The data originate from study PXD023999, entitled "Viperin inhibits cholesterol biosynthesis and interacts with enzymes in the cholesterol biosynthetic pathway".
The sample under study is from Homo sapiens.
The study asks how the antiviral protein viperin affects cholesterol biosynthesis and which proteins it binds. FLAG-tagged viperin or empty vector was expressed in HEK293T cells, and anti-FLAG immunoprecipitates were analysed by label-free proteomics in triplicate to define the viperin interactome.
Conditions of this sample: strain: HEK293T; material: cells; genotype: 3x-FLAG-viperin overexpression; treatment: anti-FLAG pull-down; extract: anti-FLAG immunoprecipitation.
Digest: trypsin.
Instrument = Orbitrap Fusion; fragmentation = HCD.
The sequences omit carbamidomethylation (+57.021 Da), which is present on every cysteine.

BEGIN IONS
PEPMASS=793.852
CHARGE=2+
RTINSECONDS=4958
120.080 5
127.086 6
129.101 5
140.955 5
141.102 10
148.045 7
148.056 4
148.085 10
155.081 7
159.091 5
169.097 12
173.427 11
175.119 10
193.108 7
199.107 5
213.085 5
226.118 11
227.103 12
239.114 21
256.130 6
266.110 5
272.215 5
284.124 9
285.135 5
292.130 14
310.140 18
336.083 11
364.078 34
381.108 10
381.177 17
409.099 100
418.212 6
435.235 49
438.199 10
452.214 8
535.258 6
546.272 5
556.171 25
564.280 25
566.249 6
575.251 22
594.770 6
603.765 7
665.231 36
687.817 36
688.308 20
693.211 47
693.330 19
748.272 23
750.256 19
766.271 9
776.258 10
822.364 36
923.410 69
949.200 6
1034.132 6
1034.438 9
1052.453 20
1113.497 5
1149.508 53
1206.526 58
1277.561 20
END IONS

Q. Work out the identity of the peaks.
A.
- y7, 923.410
- y10, 1206.526
- y9, 1149.508
- y3, 435.235
- y6, 822.364
- y12++, 687.817
- y4, 564.280
- y9++, 575.251
- y11, 1277.561
- y8, 1052.453
- y5, 693.330
- b3, 310.140
- b4, 381.177
- b3-H2O, 292.130
- PA internal, 169.097
- PE internal, 227.103
- PAG internal, 226.118
- y1, 175.119
- PA-CO internal, 141.102
- b5, 438.199
- GPE internal, 284.124
- y8-H2O, 1034.438
- PAGPE internal, 452.214
- y10++, 603.765
- GP internal, 155.081
- y9-H2O++, 566.249
- y10-H2O++, 594.770
- GP-CO internal, 127.086
- b6, 535.258
- y3-NH3, 418.212
- TP internal, 199.107
- y4-H2O, 546.272
- b2, 213.085

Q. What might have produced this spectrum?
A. [-17.0265]-QTPAGPETEEEPYR (near certain)

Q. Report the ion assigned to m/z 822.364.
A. The peak at m/z 822.364 comes from y6, that is, the last 6 residues (EEEPYR), charge 1+.

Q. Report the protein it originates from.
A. Metaxin-1 (MTX1, Q13505), residues 403 to 416.

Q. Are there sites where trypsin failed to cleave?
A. Missed sites: 0.

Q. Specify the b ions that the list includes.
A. b2, b3, b4, b5 and b6.